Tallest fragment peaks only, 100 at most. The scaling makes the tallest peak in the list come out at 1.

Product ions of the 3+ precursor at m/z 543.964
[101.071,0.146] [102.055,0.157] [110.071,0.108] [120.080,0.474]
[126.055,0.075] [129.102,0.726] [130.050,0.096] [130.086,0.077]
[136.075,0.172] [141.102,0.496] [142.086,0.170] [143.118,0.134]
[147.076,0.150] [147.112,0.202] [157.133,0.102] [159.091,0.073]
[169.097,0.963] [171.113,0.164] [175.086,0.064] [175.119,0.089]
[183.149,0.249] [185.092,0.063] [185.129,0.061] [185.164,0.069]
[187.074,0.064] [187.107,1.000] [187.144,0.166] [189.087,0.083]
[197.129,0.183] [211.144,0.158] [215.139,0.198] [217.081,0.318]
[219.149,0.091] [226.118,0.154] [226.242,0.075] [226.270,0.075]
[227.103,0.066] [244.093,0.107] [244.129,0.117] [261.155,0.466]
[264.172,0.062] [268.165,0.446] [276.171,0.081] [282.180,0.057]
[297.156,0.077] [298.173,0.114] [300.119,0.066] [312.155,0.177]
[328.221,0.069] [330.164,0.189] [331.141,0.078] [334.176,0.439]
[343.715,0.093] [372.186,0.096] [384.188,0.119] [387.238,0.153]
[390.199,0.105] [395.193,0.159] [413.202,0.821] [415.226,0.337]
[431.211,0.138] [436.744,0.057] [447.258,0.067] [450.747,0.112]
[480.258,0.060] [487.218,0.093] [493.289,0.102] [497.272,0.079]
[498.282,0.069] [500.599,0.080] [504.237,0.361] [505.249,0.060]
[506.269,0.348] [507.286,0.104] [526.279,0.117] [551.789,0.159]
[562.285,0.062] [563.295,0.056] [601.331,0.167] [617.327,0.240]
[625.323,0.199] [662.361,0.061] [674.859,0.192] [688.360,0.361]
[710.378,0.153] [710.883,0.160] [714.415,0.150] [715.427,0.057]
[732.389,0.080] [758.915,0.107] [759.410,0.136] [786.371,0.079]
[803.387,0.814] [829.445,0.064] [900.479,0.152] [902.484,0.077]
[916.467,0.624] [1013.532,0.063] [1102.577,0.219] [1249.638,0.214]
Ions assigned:
| m/z | ion |
|---|---|
| 102.06 | imm(E) |
| 120.08 | imm(F) |
| 129.10 | y1-H2O+ |
| 130.09 | y1-NH3+ |
| 147.11 | y1+ |
| 183.15 | a2+ |
| 211.14 | b2+ |
| 244.13 | y2-NH3+ |
| 261.16 | y2+ |
| 264.17 | b3-H2O+ |
| 268.17 | PAV internal |
| 282.18 | b3+ |
| 372.19 | y3-H2O+ |
| 390.20 | y3+ |
| 447.26 | FK(cm)I internal |
| 487.22 | y4-NH3+ |
| 498.28 | b9-H2O++ |
| 504.24 | y4+ |
| 506.27 | y13+++ |
| 507.29 | b9++ |
| 551.79 | y9++ |
| 562.29 | FK(cm)ID internal |
| 601.33 | PAVFK(cm) internal |
| 617.33 | y5+ |
| 625.32 | y10++ |
| 674.86 | y11++ |
| 688.36 | y6+ |
| 710.38 | y12++ |
| 710.88 | y12++ iso1 |
| 714.42 | b6+ |
| 803.39 | y7+ |
| 916.47 | y8+ |
| 1102.58 | y9+ |
| 1249.64 | y10+ |
Hits:
1) IPAVFK(cm)IDALNENK (likely)

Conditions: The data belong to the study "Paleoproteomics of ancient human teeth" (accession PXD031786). Taxon: Homo sapiens. Sample conditions: material: ancient tooth. Digestion protease: trypsin. Instrument used: Orbitrap Exploris 480.